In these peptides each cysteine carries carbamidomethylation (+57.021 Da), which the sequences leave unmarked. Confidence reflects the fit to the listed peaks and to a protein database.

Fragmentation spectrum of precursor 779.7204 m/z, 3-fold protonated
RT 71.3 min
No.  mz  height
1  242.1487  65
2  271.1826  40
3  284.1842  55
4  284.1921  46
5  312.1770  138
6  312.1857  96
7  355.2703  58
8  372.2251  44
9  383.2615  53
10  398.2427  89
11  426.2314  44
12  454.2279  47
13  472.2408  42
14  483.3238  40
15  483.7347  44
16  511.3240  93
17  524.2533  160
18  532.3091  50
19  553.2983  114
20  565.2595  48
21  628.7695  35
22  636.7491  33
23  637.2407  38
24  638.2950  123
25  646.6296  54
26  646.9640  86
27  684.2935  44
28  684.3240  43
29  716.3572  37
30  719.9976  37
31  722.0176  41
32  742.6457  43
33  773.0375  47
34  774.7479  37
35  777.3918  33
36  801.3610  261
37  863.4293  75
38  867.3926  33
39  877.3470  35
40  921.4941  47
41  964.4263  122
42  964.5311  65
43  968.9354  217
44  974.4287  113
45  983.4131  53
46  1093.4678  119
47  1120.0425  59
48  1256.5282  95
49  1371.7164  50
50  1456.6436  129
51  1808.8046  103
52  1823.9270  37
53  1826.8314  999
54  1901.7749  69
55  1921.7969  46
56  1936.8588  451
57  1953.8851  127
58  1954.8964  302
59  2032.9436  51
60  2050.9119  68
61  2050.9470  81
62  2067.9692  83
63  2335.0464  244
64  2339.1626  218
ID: VGLLQPSSVTVYEYYNPDHR - 99%
Mods: none
Chemical formula: C106H157N27O33
Monoisotopic mass: 2336.1437 Da
Precursor error: -1.9 ppm
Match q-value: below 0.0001
Measured neutral mass: 2336.139 Da
Order not shown by the fragments: V1-L3, P6-V9, T10-V11, P17-D18, H19-R20
Labelled peaks:
LQ internal	242.1487
y2	312.1770
a4	355.2703
b4	383.2615
LQPS internal	426.2314
PSSVT internal	472.2408
a5	483.3238
b5	511.3240
y4	524.2533
y9++	628.7695
y5	638.2950
y6	801.3610
y7	964.4263
b10-H2O	964.5311
y16-H2O++	968.9354
y8	1093.4678
y9	1256.5282
y11	1456.6436
y15-H2O	1808.8046
y15	1826.8314
y16-H2O	1936.8588
y16	1954.8964
y17-NH3	2050.9470
y17	2067.9692

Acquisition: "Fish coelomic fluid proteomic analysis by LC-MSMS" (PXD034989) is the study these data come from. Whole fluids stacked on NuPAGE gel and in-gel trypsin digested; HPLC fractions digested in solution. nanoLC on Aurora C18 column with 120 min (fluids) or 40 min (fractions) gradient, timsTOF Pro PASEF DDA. Protease for the digest: trypsin. Note that the instrument was timsTOF Pro.